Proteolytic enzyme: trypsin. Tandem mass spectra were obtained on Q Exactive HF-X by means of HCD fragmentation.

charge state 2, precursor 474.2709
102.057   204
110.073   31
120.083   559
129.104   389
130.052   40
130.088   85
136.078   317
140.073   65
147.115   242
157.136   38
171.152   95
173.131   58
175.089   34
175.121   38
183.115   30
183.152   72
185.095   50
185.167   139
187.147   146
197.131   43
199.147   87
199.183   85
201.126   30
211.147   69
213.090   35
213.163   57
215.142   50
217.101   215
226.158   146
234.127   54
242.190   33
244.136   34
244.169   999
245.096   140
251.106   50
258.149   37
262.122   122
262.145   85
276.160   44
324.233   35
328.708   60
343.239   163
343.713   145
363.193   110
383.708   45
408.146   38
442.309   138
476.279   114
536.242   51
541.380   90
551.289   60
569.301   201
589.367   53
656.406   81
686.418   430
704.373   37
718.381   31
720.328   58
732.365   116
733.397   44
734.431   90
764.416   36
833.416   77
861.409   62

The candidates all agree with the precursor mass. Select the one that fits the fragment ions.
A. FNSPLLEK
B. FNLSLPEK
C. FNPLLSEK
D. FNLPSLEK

Option C, FNPLLSEK. Tally of matched b and y ions: 5 for A, 5 for B, 8 for C and 6 for D.

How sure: 99%
Explained peaks:
y1: 147.12
y2: 276.16
y3: 363.19
y4: 476.28
y5: 589.37
y6: 686.42
y6++: 343.71
b2: 262.12
y1-H2O: 129.10
y1-NH3: 130.09
y2-H2O: 258.15
b2-NH3: 245.10
a2: 234.13
internal PLL: 324.23
imm. E: 102.06
imm. F: 120.08